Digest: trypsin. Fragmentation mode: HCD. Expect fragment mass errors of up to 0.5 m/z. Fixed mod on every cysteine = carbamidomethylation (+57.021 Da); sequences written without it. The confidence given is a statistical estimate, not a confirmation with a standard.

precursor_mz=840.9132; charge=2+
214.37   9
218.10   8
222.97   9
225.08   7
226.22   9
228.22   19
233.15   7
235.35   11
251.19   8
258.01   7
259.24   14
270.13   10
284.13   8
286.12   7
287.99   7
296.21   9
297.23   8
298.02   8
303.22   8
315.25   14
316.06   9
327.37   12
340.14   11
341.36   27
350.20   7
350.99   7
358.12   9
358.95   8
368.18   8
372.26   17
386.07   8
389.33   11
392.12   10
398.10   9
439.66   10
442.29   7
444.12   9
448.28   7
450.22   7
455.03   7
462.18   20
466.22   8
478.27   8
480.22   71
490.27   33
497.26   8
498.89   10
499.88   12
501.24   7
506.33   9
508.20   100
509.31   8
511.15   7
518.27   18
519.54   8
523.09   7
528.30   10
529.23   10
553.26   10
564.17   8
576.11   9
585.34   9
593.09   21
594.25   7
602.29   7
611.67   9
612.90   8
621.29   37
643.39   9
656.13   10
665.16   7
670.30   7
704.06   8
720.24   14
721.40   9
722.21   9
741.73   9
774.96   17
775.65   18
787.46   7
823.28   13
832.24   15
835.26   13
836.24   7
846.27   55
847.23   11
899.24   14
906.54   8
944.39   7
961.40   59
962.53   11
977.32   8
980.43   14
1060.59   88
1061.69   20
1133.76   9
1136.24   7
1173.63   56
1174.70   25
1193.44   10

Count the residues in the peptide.
A total of 16 residues.

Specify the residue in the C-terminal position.
R, that is, arginine.

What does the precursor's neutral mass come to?
1679.812 Da, found by subtracting 1.00728 from the m/z and multiplying the difference by 2.

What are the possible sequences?
- (-17.03)-QATSHIVDAAGEELTR	99%

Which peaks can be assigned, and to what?
389.33,y3
518.27,y4
846.27,y8
961.40,y9
1060.59,y10
1173.63,y11
284.13,b3
508.20,b5
621.29,b6
720.24,b7
835.26,b8
906.54,b9
977.32,b10
372.26,y3-NH3
501.24,y4-NH3
944.39,y9-NH3
490.27,b5-H2O
480.22,a5 or b10-H2O 2+
509.31,b5 iso1
721.40,b7 iso1
836.24,b8 iso1
847.23,y8 iso1
962.53,y9 iso1
1061.69,y10 iso1
1174.70,y11 iso1